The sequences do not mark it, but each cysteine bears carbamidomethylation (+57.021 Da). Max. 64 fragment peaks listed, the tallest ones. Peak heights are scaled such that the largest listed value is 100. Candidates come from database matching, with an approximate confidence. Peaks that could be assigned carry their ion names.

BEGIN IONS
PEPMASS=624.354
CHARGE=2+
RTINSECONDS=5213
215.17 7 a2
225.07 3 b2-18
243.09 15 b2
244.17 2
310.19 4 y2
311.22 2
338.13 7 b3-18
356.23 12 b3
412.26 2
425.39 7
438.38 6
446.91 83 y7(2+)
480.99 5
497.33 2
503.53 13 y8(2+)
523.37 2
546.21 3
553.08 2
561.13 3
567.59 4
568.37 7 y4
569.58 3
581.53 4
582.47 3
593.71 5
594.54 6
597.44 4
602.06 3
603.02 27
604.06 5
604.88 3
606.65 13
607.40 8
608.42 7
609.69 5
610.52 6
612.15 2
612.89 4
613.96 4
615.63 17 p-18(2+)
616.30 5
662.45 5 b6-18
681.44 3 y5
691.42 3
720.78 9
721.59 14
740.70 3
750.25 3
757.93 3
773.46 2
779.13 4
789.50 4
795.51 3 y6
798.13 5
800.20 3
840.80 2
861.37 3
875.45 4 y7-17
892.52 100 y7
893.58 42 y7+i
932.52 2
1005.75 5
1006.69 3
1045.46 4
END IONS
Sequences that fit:
1. ELIPNLSK[Carbamyl]YK - 0.85
Modifications: carbamylation on K8
Elemental formula: C57H94N14O17
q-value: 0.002
Taxon: Bacillus subtilis
Observed mass: 1246.693 Da
Order not shown by the fragments: E1-L2, S7-K8, Y9-K10

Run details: Sample organism: Bacillus subtilis subsp. subtilis str. 168. Conditions of this sample: strain: 168 trp+; material: cells; extract: Lys-C digest; method: LTQ Orbitrap Elite, CID. The experiment used CID for fragmentation. Low-resolution MS/MS; allow 0.5 m/z on fragment masses.